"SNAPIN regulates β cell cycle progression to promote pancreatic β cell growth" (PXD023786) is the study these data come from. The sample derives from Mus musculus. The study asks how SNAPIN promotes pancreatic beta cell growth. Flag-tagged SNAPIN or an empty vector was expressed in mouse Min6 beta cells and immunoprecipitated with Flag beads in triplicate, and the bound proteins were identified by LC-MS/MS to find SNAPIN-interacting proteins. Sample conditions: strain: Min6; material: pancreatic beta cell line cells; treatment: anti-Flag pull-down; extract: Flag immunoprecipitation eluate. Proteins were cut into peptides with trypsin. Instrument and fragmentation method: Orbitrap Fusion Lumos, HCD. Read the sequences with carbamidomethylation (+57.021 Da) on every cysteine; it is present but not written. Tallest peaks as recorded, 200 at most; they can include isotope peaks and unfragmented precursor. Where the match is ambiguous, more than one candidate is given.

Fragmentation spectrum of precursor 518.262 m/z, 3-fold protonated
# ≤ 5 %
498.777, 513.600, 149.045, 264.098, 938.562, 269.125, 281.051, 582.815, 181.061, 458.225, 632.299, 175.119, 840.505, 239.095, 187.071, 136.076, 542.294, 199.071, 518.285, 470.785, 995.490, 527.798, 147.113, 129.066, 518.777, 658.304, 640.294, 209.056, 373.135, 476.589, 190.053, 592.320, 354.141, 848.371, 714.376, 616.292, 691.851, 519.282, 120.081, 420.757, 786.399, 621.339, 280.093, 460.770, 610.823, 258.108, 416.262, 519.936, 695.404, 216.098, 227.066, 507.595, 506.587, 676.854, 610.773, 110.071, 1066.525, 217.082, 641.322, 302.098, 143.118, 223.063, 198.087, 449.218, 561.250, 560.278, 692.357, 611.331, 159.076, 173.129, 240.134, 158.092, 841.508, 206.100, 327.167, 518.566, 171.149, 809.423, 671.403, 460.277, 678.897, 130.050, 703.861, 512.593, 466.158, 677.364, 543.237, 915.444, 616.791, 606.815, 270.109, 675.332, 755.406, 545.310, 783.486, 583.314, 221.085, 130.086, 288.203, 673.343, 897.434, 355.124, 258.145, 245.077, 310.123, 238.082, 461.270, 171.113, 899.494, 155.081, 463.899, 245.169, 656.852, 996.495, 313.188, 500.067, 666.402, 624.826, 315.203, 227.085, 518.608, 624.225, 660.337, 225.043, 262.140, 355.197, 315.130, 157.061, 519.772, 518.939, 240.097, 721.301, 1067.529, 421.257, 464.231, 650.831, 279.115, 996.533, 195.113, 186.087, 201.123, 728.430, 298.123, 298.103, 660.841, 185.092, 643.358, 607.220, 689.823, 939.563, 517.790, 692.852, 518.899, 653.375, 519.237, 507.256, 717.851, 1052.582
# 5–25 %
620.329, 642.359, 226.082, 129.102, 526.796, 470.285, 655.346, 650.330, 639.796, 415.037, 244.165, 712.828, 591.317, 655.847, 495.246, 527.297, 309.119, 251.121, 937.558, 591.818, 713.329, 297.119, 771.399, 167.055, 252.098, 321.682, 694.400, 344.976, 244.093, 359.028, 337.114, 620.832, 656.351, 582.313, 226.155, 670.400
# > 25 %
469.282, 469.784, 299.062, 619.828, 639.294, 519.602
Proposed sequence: ENAGEDPGLARQAPK
Conf.: 99%
Close rivals: n/a
Modifications: none | Monoisotopic mass: 1551.7641 Da | Intensity explained: 50% | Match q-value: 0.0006 | From protein: Dermcidin (DCD, P81605)
Annotation:
mz,ion
129.07,internal AG
129.10,y1-H2O
130.09,y1-NH3
143.12,internal GL-CO
147.11,y1
155.08,internal PG
158.09,internal NA-CO
159.08,internal GE-CO
171.11,internal GL
186.09,internal NA
187.07,internal GE
216.10,a2
217.08,internal ED-CO
226.08,b2-H2O
226.16,y2-H2O
227.07,b2-NH3
227.09,b2-H2O 13C
240.10,internal AGE-H2O
244.09,b2
244.17,y2
245.08,internal ED
245.17,y2 13C
258.11,internal AGE
270.11,internal DPG
297.12,b3-H2O
298.10,b3-NH3
298.12,b3-H2O 13C
302.10,internal GED
315.13,b3
315.20,y3
354.14,b4-H2O
355.12,b4-NH3
373.14,internal AGED
420.76,y8²⁺
421.26,y8²⁺ 13C
460.77,y9-NH3²⁺
461.27,y9-NH3²⁺ 13C
469.28,y9²⁺
469.78,y9²⁺ 13C
470.29,y9²⁺ 13C2
470.79,y9²⁺ 13C3
526.80,y10²⁺
527.30,y10²⁺ 13C
527.80,y10²⁺ 13C2
582.31,y11-H2O²⁺
582.82,y11-H2O²⁺ 13C
583.31,y11-H2O²⁺ 13C2
591.32,y11²⁺
591.82,y11²⁺ 13C
592.32,y11²⁺ 13C2
610.82,y12-H2O²⁺
619.83,y12²⁺
620.33,y12²⁺ 13C
620.83,y12²⁺ 13C2
621.34,y12²⁺ 13C3
653.38,y6-NH3
655.35,y13²⁺
655.85,y13²⁺ 13C
656.35,y13²⁺ 13C2
656.85,y13²⁺ 13C3
670.40,y6
671.40,y6 13C
703.86,y14-NH3²⁺
783.49,y7
840.51,y8
841.51,y8 13C
937.56,y9
938.56,y9 13C
939.56,y9 13C2
1052.58,y10